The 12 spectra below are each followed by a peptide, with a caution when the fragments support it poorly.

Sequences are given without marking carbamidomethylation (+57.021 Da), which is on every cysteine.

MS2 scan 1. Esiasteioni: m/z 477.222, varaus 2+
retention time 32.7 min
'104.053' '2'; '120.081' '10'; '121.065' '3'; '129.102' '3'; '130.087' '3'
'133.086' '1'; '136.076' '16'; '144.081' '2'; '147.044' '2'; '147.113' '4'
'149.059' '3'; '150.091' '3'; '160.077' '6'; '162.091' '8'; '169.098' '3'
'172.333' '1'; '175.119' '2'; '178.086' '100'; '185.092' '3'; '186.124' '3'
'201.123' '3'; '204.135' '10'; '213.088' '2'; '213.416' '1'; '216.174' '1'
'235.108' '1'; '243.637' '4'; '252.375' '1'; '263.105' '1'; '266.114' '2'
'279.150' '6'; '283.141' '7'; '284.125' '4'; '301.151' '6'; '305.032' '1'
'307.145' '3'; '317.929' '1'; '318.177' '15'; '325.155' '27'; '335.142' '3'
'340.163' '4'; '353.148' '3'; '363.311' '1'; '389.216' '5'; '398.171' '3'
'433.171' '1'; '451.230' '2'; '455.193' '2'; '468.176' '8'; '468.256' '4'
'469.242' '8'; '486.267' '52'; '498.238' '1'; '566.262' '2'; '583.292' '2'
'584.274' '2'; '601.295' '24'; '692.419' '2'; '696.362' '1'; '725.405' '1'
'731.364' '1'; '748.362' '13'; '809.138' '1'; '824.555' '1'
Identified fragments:
- 178.09: a1
- 486.27: y5
- 325.16: a2
- 601.30: y6
- 136.08: imm(Y)
- 318.18: y3
- 748.36: y7
- 120.08: imm(F)
- 204.14: y2
- 468.18: b3
- 469.24: y5-NH3
- 283.14: int(PAN)
- 301.15: y6²⁺
- 389.22: y4
- 284.13: int(DPA)
- 243.64: y5²⁺
- 147.11: y1
- 340.16: int(PANG)
- 129.10: y1-H2O
- 353.15: b2
- 186.12: y2-H2O
- 335.14: b2-H2O
- 185.09: int(DP-CO)
- 169.10: int(PA)
- 130.09: y1-NH3
- 584.27: y6-NH3
- 213.09: int(DP)
- 235.11: int(FD-CO)
- 263.11: int(FD)
Hits:
#1 (+42.01)-YFDPANGK (0.99)
Matched intensity: 81%
Stretches of unproven order: none

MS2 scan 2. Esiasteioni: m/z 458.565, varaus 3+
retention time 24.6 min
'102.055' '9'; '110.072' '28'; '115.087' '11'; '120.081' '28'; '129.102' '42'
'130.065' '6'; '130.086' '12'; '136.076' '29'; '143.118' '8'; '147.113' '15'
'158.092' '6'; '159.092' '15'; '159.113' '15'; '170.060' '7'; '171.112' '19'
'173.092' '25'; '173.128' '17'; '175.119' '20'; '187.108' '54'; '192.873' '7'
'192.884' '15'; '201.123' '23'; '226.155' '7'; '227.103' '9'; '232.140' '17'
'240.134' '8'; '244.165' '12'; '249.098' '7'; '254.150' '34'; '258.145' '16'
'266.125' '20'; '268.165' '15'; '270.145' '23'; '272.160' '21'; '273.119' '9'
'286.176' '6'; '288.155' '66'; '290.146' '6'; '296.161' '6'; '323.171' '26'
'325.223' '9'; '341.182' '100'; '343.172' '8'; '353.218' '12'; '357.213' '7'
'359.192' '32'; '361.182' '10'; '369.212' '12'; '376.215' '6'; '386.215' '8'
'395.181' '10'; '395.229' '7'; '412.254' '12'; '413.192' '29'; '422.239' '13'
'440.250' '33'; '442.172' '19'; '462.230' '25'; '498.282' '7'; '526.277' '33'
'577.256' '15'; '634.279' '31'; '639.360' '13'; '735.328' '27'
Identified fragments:
- 254.15: int(LTG-H2O)
- 526.28: b4
- 634.28: y6
- 413.19: b3
- 120.08: imm(F)
- 110.07: imm(H)
- 735.33: y7
- 462.23: y4
- 272.16: int(LTG)
- 266.13: b2
- 175.12: y1
- 232.14: y2
- 577.26: y5
- 639.36: b5
- 395.18: b3-H2O
- 361.18: y3
- 343.17: y3-H2O
- 249.10: b2-NH3
- 498.28: a4
- 158.09: y1-NH3
Hits:
#1 HQFLLTGDTQ(+0.98)GR (0.99)
Matched intensity: 33%
Stretches of unproven order: H1-Q2

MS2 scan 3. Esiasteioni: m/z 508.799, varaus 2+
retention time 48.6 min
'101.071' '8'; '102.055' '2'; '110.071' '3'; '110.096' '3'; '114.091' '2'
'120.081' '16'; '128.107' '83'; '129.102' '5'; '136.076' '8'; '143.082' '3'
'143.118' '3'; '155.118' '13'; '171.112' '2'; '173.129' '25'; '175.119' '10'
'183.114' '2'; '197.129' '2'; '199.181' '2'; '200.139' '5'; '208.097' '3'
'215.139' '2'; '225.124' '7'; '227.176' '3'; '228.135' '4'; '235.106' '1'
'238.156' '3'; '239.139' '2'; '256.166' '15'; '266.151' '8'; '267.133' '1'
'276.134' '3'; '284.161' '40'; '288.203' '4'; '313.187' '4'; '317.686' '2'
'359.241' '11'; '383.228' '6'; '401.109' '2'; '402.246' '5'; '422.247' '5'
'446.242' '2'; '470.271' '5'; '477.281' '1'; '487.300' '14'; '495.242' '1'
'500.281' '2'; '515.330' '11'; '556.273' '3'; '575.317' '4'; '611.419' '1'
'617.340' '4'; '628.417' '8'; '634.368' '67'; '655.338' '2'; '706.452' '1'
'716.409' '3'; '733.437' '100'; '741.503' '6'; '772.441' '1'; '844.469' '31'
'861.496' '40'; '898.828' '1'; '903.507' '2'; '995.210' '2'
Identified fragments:
- 733.44: y6
- 128.11: a1
- 634.37: y5
- 284.16: b2
- 861.50: y7
- 844.47: y7-NH3
- 120.08: imm(F)
- 256.17: a2
- 487.30: y4
- 359.24: y3
- 175.12: y1
- 266.15: b2-H2O
- 101.07: imm(Q)
- 383.23: b3
- 200.14: int(QV-CO)
- 470.27: y4-NH3
- 288.20: y2
- 228.14: int(QV)
- 617.34: y5-NH3
- 313.19: int(QAL)
- 276.13: int(FQ)
- 716.41: y6-NH3
- 446.24: int(VFQA)
- 500.28: parent-NH3²⁺
- 317.69: y5²⁺
- 267.13: b2-NH3
Hits:
#1 (+42.01)-LQVFQALR (0.99)
Matched intensity: 76%
Stretches of unproven order: none

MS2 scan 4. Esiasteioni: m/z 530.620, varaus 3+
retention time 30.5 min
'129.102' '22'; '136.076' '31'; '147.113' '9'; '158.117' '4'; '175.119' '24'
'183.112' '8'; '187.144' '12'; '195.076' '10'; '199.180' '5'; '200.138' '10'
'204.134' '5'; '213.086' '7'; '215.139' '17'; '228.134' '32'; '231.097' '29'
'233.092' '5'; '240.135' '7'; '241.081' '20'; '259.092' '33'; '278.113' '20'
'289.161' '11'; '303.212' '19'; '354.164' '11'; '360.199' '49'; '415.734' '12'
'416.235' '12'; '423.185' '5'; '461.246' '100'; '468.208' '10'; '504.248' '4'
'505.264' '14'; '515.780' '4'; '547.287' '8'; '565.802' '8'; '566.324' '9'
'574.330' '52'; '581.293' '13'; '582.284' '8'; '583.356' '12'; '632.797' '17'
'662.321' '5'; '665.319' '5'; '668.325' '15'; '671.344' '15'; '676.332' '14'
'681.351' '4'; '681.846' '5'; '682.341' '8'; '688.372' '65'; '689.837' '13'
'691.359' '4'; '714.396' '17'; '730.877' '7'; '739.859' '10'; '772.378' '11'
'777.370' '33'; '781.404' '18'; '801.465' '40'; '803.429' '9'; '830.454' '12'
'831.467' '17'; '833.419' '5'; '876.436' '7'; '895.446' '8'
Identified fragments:
- 777.37: y6
- 175.12: y1
- 303.21: y2
- 714.40: b7
- 676.33: y5
- 583.36: b6
- 566.32: b6-NH3
- 547.29: y4
- 876.44: y7
- 504.25: y8²⁺
Hits:
#1 KGVAINMVTEEDKR (0.80)
#2 something unlisted (0.20)

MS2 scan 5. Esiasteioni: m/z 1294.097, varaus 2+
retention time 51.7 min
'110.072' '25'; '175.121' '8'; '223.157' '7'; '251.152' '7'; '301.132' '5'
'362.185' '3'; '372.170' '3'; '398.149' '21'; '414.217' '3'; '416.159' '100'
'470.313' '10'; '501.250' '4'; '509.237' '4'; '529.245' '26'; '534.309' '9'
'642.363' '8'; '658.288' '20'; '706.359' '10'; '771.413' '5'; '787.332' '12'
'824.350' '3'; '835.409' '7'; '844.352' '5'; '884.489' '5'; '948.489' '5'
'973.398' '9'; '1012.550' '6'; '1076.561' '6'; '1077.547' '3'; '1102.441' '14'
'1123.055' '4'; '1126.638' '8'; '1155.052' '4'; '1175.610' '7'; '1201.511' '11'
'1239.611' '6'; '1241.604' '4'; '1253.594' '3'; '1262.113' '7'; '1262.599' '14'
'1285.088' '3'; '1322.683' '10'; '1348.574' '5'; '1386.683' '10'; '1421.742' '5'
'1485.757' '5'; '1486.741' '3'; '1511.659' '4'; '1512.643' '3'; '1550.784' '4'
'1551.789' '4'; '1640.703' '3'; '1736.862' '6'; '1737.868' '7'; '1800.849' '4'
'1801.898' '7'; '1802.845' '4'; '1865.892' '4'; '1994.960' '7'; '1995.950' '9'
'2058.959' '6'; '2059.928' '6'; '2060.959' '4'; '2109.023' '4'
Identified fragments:
- 416.16: b3
- 529.25: b4
- 110.07: imm(H)
- 398.15: b3-H2O
- 658.29: b5
- 1102.44: b9
- 787.33: b6
- 1201.51: b10
- 470.31: y4-CH4SO
- 1322.68: y11-CH4SO
- 1386.68: y11
- 706.36: y6
- 973.40: b8
- 1995.95: y17-CH4SO isotope
- 534.31: y4
- 175.12: y1
- 642.36: y6-CH4SO
- 223.16: int(HI-CO)
- 1737.87: y15-CH4SO isotope
- 835.41: y7
- 251.15: int(HI)
- 1994.96: y17-CH4SO
- 1175.61: y10-CH4SO
- 1239.61: y10
- 1736.86: y15-CH4SO
- 1012.55: y9-CH4SO
- 1076.56: y9
- 2058.96: y17
- 844.35: b7
- 1485.76: y12
- 1348.57: b11
- 884.49: y8-CH4SO
- 948.49: y8
- 301.13: int(YH)
- 1155.05: y19²⁺
- 501.25: a4
- 1800.85: y15
- 1123.06: y19-CH4SO²⁺
- 509.24: int(HIEE)
- 1511.66: b12
- 414.22: int(YHI)
- 1285.09: parent-H2O²⁺
Hits:
#1 DYHIEEGEEVFYQLEGDM(+15.99)VLR (0.99)
Matched intensity: 81%
Stretches of unproven order: D1-Y2, G16-D17, M18-L20

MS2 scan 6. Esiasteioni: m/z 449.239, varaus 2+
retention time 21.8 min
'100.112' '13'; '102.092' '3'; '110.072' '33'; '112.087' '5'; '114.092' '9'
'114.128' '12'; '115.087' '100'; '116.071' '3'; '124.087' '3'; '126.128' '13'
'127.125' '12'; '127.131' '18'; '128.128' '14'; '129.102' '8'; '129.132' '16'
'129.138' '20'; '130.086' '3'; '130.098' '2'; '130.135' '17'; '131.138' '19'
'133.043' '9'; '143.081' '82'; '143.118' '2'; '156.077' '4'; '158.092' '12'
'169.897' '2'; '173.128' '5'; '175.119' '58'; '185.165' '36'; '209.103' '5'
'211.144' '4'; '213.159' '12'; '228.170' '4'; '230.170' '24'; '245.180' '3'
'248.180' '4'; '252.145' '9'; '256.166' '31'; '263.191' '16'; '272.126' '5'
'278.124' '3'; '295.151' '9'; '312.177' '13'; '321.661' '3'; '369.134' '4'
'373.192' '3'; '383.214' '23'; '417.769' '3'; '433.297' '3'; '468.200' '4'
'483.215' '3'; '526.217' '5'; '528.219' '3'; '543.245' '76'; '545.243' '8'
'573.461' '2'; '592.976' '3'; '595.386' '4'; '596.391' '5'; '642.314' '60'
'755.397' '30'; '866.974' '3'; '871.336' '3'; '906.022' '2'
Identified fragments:
- 115.09: a1
- 143.08: b1
- 543.25: y4
- 642.31: y5
- 175.12: y1
- 185.17: int(LV-CO)
- 110.07: imm(H)
- 256.17: b2
- 755.40: y6
- 383.21: y3
- 312.18: y2
- 158.09: y1-NH3
- 213.16: int(LV)
- 295.15: y2-NH3
- 133.04: imm(C(cam))
- 209.10: int(AH)
- 526.22: y4-NH3
- 112.09: imm(R-NH3)
- 272.13: y4²⁺
- 369.13: int(CAH)
- 228.17: a2
- 468.20: int(VCAH)
- 373.19: int(LVC)
- 321.66: y5²⁺
Hits:
#1 (+43.01)-VLVCAHR (0.99)
Matched intensity: 67%
Stretches of unproven order: none

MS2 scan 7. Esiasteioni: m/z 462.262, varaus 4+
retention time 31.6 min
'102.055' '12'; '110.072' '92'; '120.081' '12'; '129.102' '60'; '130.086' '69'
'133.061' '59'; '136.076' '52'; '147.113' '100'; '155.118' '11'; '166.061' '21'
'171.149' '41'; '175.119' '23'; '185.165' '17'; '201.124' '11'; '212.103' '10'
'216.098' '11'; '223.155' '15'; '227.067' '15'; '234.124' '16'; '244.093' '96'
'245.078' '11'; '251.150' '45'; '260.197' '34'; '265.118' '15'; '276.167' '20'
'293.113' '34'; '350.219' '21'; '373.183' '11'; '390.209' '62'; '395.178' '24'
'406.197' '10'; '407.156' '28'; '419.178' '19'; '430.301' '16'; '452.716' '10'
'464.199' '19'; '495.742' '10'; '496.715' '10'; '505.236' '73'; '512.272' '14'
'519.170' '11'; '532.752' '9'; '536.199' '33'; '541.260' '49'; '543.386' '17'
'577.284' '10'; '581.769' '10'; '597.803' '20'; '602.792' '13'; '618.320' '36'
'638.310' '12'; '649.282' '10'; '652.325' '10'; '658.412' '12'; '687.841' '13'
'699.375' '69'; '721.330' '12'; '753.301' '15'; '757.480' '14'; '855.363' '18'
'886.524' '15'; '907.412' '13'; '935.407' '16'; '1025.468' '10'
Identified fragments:
- 147.11: y1
- 110.07: imm(H)
- 699.38: y12²⁺
- 130.09: y1-NH3
- 129.10: y1-H2O
- 136.08: imm(Y)
- 171.15: a2
- 260.20: y2
- 350.22: int(VLH)
- 543.39: y5
- 430.30: y4
- 886.52: y8
- 757.48: y7
- 512.27: y13³⁺
- 658.41: y6
- 652.33: b11²⁺
Hits:
#1 VVLHPNYHQ(+0.98)VDIGLIK (0.85)
#2 VVLHPN(+0.98)YHQVDIGLIK (0.15)
Matched intensity: 38%
Stretches of unproven order: V1-L3, P5-H8, G13-L14

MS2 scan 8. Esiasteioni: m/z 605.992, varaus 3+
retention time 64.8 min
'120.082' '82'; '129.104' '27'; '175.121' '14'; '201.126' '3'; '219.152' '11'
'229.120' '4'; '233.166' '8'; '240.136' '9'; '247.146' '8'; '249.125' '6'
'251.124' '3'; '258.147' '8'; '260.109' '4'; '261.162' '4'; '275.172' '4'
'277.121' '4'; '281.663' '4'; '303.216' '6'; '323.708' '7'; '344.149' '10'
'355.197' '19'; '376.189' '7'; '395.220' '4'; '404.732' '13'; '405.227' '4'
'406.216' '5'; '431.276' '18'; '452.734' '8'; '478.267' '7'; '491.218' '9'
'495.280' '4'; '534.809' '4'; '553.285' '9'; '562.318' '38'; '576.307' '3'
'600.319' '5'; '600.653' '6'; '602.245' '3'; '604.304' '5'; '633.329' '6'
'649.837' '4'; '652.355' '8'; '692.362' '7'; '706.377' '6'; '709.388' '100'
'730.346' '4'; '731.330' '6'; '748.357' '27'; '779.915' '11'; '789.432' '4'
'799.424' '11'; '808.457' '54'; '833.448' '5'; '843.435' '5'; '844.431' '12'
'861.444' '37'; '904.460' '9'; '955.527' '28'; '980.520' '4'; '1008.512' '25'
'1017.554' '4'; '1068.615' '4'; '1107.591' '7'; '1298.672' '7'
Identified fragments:
- 709.39: y5
- 120.08: imm(F)
- 808.46: y6
- 562.32: y4
- 861.44: b7
- 955.53: y7
- 748.36: b6
- 1008.51: b8
- 355.20: y5²⁺
- 431.28: y3
- 175.12: y1
- 404.73: y6²⁺
- 844.43: y13²⁺
- 779.92: y12²⁺
- 219.15: int(FV-CO)
- 344.15: int(LDD)
- 491.22: int(FLDD)
- 240.14: b2-H2O
- 233.17: int(FL-CO)
- 258.15: b2
- 247.15: int(FV)
- 478.27: y7²⁺
- 692.36: y5-NH3
- 1298.67: y10
- 1107.59: b9
- 376.19: int(FLD)
- 303.22: y2
- 249.13: int(EF-CO)
- 633.33: b5
- 600.65: parent-NH3³⁺ isotope
- 706.38: y11²⁺
- 731.33: b6-NH3
- 843.44: b7-H2O
- 833.45: a7
- 600.32: parent-NH3³⁺
- 229.12: int(LD)
- 261.16: int(FL)
- 1068.62: y8
- 277.12: int(EF)
- 649.84: y10²⁺
- 980.52: a8
- 534.81: y8²⁺
- 730.35: b6-H2O
- 281.66: y4²⁺
- 260.11: int(MQ)
- 201.13: int(LD-CO)
Hits:
#1 KEFLDDLFVFMQKR (0.99)
Matched intensity: 84%
Stretches of unproven order: none

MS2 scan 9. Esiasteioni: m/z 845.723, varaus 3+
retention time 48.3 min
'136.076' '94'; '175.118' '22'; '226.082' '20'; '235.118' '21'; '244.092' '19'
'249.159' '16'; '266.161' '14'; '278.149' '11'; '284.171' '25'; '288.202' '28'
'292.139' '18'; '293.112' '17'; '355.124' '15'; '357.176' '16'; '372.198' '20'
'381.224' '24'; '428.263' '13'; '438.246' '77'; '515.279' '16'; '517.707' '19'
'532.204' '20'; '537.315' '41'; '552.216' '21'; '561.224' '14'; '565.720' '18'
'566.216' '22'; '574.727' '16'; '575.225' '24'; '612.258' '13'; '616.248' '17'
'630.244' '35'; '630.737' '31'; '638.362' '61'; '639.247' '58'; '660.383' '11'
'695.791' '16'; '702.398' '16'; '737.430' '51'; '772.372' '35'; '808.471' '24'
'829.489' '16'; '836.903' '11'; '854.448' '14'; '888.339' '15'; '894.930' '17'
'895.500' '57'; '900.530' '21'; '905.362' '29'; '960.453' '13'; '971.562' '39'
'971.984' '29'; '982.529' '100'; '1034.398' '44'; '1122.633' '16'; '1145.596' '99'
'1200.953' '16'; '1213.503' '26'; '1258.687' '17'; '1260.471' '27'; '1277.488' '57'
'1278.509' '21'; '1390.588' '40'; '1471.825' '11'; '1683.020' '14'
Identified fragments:
- 982.53: y10
- 1145.60: y11
- 136.08: imm(Y)
- 438.25: y4
- 638.36: y6
- 639.25: b10²⁺
- 895.50: y9
- 1277.49: b10
- 737.43: y7
- 1034.40: b8
- 537.32: y5
- 630.24: b10-H2O²⁺
- 630.74: b10-NH3²⁺
- 905.36: b7
- 1260.47: b10-NH3
- 284.17: y2
- 381.22: y3
- 808.47: y8
- 566.22: b9-NH3²⁺
- 235.12: int(PH)
- 372.20: b3
- 226.08: int(EN-H2O)
- 517.71: b8²⁺
- 244.09: int(EN)
- 292.14: int(GPH)
- 565.72: b9-H2O²⁺
- 1258.69: y12
- 695.79: b11²⁺
- 357.18: int(NEL)
- 574.73: b9²⁺
- 888.34: b7-NH3
- 266.16: y2-H2O
- 561.22: int(RPCM(+15.99))
- 612.26: b5-NH3
Hits:
#1 QSRPCM(+15.99)EENELYSSAVTVGPHK (0.99)
Matched intensity: 67%
Stretches of unproven order: Q1-R3, P4-E7, H21-K22

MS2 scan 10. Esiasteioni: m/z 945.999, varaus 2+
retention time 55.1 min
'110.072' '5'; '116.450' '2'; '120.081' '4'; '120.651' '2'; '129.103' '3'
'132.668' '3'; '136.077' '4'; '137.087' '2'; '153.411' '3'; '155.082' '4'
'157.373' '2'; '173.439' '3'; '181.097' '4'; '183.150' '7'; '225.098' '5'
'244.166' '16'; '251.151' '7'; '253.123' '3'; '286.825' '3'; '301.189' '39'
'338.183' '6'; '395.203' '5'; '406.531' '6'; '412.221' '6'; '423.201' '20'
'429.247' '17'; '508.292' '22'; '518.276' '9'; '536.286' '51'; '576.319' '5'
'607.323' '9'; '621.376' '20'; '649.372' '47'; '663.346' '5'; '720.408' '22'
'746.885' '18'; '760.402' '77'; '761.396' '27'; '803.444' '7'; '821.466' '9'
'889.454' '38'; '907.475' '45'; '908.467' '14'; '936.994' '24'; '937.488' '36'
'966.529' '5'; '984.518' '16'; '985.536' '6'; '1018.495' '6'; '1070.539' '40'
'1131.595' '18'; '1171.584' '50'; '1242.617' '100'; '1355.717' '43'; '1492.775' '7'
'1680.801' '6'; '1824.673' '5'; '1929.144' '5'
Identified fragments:
- 1242.62: y11
- 760.40: y7
- 536.29: b5
- 1171.58: y10
- 649.37: b6
- 907.48: y8
- 1355.72: y12
- 1070.54: y9
- 301.19: y3
- 889.45: y16²⁺
- 937.49: parent-NH3²⁺
- 936.99: parent-H2O²⁺
- 720.41: b7
- 508.29: a5
- 423.20: int(PTSH)
- 621.38: a6
- 1131.60: b10
- 746.89: y13²⁺
- 429.25: y4
- 984.52: b9
- 244.17: y2
- 821.47: b8
- 518.28: b5-H2O
- 607.32: int(PTSHLA)
- 803.44: b8-H2O
- 183.15: a2
- 1492.78: y13
- 251.15: int(HL)
- 412.22: y4-NH3
- 338.18: int(SHL)
- 576.32: y5
- 663.35: y6
- 225.10: int(SH)
- 110.07: imm(H)
- 136.08: imm(Y)
- 155.08: int(GP)
- 120.08: imm(F)
- 129.10: y1-H2O
Hits:
#1 IPTSHLATYFPSFQGPK (0.99)
Matched intensity: 88%
Stretches of unproven order: P2-S4, P16-K17

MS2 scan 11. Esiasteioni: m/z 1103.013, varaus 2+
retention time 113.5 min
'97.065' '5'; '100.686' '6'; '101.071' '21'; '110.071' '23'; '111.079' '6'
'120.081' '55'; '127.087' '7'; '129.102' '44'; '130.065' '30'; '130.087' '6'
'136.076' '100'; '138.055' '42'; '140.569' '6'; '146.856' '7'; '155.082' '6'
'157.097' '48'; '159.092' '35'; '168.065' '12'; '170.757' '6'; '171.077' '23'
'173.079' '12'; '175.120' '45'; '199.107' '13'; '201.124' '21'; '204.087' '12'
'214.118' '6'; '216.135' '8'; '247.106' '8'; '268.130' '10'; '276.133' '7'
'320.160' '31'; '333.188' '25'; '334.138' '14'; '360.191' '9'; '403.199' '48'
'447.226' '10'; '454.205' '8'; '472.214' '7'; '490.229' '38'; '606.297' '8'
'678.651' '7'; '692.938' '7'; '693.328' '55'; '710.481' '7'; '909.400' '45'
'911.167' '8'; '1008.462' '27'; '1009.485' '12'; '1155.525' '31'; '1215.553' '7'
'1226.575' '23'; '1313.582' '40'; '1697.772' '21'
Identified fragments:
- 136.08: imm(Y)
- 120.08: imm(F)
- 693.33: y6
- 157.10: b1
- 403.20: b3-H2O
- 175.12: y1
- 909.40: y8
- 129.10: a1
- 490.23: b4-H2O
- 159.09: imm(W)
- 1155.53: y10
- 320.16: b2
- 1008.46: y9
- 333.19: y3
- 1226.58: y11
- 201.12: int(VT)
- 1697.77: y15
- 199.11: int(PT)
- 606.30: y5
- 472.21: int(SPTW)
Hits:
#1 (+43.01)-IYTSPTWSAFVTDSSWSAR (0.99)
Matched intensity: 64%
Stretches of unproven order: T3-S4, P5-S8, T12-D13, S15-W16, S17-A18

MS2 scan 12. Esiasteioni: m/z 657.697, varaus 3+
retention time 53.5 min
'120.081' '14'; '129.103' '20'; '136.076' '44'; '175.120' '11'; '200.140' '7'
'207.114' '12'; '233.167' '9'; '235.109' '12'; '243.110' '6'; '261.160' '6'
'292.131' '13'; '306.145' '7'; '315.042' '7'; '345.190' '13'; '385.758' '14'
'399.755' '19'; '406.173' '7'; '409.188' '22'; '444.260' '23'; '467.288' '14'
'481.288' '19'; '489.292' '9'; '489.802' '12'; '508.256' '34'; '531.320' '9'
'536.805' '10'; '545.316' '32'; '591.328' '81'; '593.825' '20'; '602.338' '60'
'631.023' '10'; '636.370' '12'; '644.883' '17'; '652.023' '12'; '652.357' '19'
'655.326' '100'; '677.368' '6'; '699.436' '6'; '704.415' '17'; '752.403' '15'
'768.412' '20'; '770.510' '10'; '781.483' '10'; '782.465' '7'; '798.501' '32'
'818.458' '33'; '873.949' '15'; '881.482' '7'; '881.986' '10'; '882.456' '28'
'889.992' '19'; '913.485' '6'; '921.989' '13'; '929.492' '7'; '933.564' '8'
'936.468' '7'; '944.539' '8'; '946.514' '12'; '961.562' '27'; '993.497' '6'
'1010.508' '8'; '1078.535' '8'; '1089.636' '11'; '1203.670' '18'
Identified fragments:
- 655.33: y5
- 591.33: y5-CH4SO
- 602.34: b10²⁺
- 136.08: imm(Y)
- 508.26: y4
- 818.46: y7-CH4SO
- 798.50: b7
- 545.32: b9²⁺
- 882.46: y7
- 961.56: b8
- 444.26: y4-CH4SO
- 409.19: y3
- 593.83: b10-NH3²⁺
- 768.41: y6
- 889.99: y15-CH4SO²⁺
- 481.29: b8²⁺
- 652.36: parent-NH3³⁺ isotope
- 399.76: b7²⁺
- 1203.67: b10
- 704.42: y6-CH4SO
- 120.08: imm(F)
- 345.19: y3-CH4SO
- 921.99: y15²⁺
- 292.13: int(YQ)
- 652.02: parent-NH3³⁺
- 946.51: y8-CH4SO
- 175.12: y1
- 1089.64: b9
- 536.81: b9-NH3²⁺
- 770.51: a7
- 781.48: b7-NH3
- 489.29: b4
- 233.17: int(IF-CO)
- 1010.51: y8
- 944.54: b8-NH3
- 406.17: int(YQN)
- 699.44: b6
- 993.50: y8-NH3
- 243.11: int(QN)
- 261.16: int(IF)
- 913.49: y15-NH3²⁺
Hits:
#1 KGFRPLVYQNIFVSM(+15.99)R (0.99)
Matched intensity: 78%
Stretches of unproven order: G2-R4, P5-L6, S14-M15

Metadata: Biological source: Homo sapiens. The peptides come from proteins digested with trypsin. Fragmentation type: HCD.